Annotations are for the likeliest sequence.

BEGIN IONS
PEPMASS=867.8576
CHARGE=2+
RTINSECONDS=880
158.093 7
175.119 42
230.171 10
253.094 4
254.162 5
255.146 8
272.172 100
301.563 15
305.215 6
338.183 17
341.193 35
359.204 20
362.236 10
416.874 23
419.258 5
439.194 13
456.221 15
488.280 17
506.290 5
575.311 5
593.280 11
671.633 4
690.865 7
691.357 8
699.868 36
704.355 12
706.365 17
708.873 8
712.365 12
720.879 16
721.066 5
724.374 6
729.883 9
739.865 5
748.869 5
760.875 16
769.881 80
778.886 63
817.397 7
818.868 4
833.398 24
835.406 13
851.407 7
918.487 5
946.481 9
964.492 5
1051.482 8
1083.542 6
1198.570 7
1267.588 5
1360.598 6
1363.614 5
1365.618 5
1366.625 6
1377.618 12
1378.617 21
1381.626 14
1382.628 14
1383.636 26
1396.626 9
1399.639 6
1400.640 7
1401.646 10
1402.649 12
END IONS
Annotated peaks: y1-NH3 = 158.093, y1 = 175.119, y2-H2O = 254.162, y2-NH3 = 255.146, y2 = 272.172, whole tag = 305.215, y3-H3PO4 = 341.193, b1 = 362.236, b2 = 419.258, y4-H3PO4 = 456.221, b3-H3PO4 = 488.280, b4-H3PO4 = 575.311, y5-H3PO4 = 593.280, b5-H3PO4 = 704.355, y6-H3PO4 = 706.365, p-H3PO4++ = 818.868, b6-H3PO4 = 833.398, y7-H3PO4 = 835.406, b7-H3PO4 = 946.481, y9-H3PO4 = 1051.482, b8-H3PO4 = 1083.542, b9-H3PO4 = 1198.570
Top candidate: (tmtpro)-GGS(ph)SEELHDS(ph)PR - likely / (tmtpro)-GGSS(ph)EELHDS(ph)PR - unlikely
Organism: Mus musculus
Observed mass: 1733.701 Da

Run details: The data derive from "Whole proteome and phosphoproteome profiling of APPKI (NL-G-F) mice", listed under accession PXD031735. Organism of origin: Mus musculus. Conditions of this sample: material: brain. The proteins were cleaved with trypsin. Fragmentation: HCD; instrument: Q Exactive HF.